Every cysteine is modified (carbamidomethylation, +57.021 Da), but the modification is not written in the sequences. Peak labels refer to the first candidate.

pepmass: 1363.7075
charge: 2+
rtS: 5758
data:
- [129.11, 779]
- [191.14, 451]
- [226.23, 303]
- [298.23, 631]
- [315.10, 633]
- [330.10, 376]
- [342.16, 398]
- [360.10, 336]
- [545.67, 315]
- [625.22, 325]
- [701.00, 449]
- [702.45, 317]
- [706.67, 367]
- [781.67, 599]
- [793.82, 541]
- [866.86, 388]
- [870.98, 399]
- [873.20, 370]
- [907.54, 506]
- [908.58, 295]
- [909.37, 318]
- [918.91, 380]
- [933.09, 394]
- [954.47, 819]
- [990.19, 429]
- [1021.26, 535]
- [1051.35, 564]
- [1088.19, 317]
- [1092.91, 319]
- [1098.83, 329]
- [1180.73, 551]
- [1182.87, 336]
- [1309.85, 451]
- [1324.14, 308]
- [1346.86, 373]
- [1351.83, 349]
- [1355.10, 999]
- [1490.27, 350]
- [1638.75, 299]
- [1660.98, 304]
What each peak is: 360.10 = y3 +VNK; 1346.86 = y13; 129.11 = b2 +AG; 315.10 = b3 +W; 954.47 = b9; 1180.73 = b11 +LI; 1309.85 = b12 +E; 342.16 = y3-H2O; 1355.10 = precursor-H2O++
Call: AGWKPADLDLIEANEAFAAQALAVNK
Assignment confidence: 0.90
Modifications: none | Elemental formula: C123H192N32O38 | Monoisotopic mass: 2725.4075 Da | Precursor mass error: -2.6 ppm | Backbone bonds with an ion: 7 of 25 | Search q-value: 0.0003

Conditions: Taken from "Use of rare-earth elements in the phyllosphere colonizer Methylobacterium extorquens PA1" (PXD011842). The sample under study is from Methylorubrum extorquens PA1. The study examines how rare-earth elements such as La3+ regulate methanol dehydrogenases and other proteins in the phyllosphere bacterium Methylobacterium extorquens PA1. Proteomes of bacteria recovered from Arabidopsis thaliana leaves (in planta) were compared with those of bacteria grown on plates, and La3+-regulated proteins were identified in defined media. enzyme=trypsin. Measured on Orbitrap Fusion (HCD). Fragment m/z values are accurate only to about 0.5.